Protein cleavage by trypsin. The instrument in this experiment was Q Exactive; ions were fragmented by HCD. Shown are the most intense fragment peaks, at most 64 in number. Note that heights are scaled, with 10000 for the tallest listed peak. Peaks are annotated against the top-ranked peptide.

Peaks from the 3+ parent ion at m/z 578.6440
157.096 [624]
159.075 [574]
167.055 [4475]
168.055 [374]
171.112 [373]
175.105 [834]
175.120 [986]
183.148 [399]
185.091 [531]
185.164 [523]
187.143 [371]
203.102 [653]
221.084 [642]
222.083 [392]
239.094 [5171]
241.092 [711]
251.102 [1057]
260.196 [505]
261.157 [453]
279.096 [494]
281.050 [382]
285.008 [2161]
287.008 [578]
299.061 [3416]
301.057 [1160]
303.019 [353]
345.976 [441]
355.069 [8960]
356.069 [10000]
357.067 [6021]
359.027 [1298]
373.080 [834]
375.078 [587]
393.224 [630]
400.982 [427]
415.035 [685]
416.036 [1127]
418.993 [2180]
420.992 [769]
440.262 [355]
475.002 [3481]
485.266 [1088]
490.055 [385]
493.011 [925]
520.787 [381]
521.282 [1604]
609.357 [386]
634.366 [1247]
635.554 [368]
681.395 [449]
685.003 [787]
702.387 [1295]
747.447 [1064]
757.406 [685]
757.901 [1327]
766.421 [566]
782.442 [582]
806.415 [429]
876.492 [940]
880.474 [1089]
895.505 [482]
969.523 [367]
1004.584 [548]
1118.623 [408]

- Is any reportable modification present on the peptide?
  No, there is none to report.

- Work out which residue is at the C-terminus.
  Arginine [R].

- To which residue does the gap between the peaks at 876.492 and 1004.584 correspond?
  A gap of 128.092 fits lysine (K), residue mass 128.095.

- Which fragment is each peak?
  175.105: a2, 175.120: y1, 185.091: b2-H2O, 203.102: b2, 393.224: y3, 521.282: y4, 609.357: y10^2+, 634.366: y5, 702.387: y12^2+, 747.447: y6, 757.406: y13-H2O^2+, 757.901: y13-NH3^2+, 766.421: y13^2+, 876.492: y7, 1004.584: y8, 1118.623: y9

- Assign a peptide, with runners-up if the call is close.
    TTQGEVNKELLQAFR	99%